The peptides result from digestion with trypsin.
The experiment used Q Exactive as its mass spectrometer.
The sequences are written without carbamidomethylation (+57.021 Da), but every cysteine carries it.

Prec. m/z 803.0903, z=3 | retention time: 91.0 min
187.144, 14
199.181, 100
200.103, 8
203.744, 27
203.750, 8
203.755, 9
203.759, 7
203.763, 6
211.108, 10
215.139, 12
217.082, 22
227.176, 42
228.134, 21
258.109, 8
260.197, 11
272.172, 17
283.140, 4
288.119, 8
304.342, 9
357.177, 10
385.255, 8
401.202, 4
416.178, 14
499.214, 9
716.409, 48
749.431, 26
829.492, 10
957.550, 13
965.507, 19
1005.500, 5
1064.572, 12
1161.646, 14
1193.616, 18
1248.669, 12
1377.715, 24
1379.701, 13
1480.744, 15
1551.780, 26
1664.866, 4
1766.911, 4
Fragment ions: 260.20 -> y2 +LK, 1193.62 -> y10, 1379.70 -> y11 +W, 1480.74 -> y12 +T, 1551.78 -> y13 +A, 1664.87 -> y14 +I, 227.18 -> b2 +LL, 199.18 -> a2, 288.12 -> int. TDA, 401.20 -> int. LTDA, 416.18 -> int. TDAQ
Interpretation: LLTDAQTIATWN(+0.98)VTDFRAELK, 0.80 / other, 0.20
Observed mass: 2406.249 Da